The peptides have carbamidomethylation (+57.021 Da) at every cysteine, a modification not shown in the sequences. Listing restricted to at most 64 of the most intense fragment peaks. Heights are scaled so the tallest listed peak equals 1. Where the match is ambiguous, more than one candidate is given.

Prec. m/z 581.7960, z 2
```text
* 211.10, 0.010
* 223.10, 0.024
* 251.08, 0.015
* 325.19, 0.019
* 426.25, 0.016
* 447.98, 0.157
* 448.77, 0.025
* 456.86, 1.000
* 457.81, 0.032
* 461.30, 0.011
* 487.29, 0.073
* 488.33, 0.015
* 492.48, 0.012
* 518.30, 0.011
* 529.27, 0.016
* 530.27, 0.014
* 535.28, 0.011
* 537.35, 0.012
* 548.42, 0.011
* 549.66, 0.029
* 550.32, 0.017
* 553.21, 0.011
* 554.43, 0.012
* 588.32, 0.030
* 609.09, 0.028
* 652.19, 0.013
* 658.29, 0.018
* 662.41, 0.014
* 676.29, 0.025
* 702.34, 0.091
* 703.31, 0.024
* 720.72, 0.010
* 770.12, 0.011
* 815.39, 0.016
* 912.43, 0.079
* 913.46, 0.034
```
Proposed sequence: SYPLNTPSQR, confident
Modified residues: none
Chemical formula: C50H79N15O17
Explained intensity: 80%
Precursor neutral mass: 1161.577 Da
Fragment assignments: 456.86 y_8++ | 447.98 y_8-H2O++ | 702.34 y_6 | 912.43 y_8 | 487.29 y_4 | 913.46 y_8 M+1 | 588.32 y_5 | 676.29 b_6 | 223.10 a_2 | 703.31 y_6 M+1 | 488.33 y_4 M+1

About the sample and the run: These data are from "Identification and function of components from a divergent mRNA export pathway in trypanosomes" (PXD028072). This sample is of Trypanosoma cruzi Dm28c origin. Recorded for this sample: strain: Dm28c; genotype: wild type. enzyme=trypsin. The experiment used LTQ Orbitrap XL ETD as its mass spectrometer. The fragment scans are low resolution (about ±0.5 m/z).